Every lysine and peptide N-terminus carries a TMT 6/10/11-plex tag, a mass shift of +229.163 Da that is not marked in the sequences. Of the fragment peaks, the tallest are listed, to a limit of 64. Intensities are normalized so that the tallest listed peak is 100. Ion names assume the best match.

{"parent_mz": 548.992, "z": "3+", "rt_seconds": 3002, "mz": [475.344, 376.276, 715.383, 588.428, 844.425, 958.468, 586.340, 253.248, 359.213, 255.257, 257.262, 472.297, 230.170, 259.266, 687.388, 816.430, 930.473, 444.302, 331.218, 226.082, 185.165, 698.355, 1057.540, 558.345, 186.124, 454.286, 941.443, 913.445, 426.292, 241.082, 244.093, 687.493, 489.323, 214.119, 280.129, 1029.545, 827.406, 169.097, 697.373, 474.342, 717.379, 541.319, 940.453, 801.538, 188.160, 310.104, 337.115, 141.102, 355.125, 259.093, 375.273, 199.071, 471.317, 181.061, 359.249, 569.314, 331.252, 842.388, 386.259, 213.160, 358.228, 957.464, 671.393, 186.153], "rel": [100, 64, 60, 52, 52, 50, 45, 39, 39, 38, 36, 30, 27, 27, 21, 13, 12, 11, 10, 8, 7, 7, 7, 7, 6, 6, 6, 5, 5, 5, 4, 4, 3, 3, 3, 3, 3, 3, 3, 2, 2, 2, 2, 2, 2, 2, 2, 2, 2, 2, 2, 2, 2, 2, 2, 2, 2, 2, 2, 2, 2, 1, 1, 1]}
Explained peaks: 376.276 -> y1 +K; 475.344 -> y2 +V; 588.428 -> y3 +I; 687.493 -> y4 +V; 801.538 -> y5 +N; 359.213 -> b1 +E; 472.297 -> b2 +I; 586.340 -> b3 +N; 715.383 -> b4 +E; 844.425 -> b5 +E; 958.468 -> b6 +N; 1057.540 -> b7 +V; 359.249 -> y1-NH3; 454.286 -> b2-H2O; 569.314 -> b3-NH3; 697.373 -> b4-H2O; 698.355 -> b4-NH3; 827.406 -> b5-NH3; 940.453 -> b6-H2O; 941.443 -> b6-NH3; 331.218 -> a1; 444.302 -> a2; 558.345 -> a3; 687.388 -> a4; 816.430 -> a5; 930.473 -> a6; 1029.545 -> a7; 185.165 -> internal VI-CO; 186.124 -> internal NV-CO; 213.160 -> internal VI; 214.119 -> internal NV; 226.082 -> internal NE-H2O; 241.082 -> internal EE-H2O; 244.093 -> internal NE; 259.093 -> internal EE; 230.170 -> cleaved tag
Possible identities:
1) EINEENVIVK	0.99
Monoisotopic mass: 1643.9500 Da
Explained intensity: 78%
Bond coverage: 9 of 9
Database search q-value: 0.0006
Observed mass: 1643.954 Da
Residues whose order the peaks leave open: none

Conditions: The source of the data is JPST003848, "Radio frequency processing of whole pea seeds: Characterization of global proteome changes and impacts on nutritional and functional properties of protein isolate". Organism of origin: Lathyrus oleraceus subsp. oleraceus. Sample conditions: material: seed protein isolate. Digestion enzyme: trypsin. Spectrometer: Q Exactive.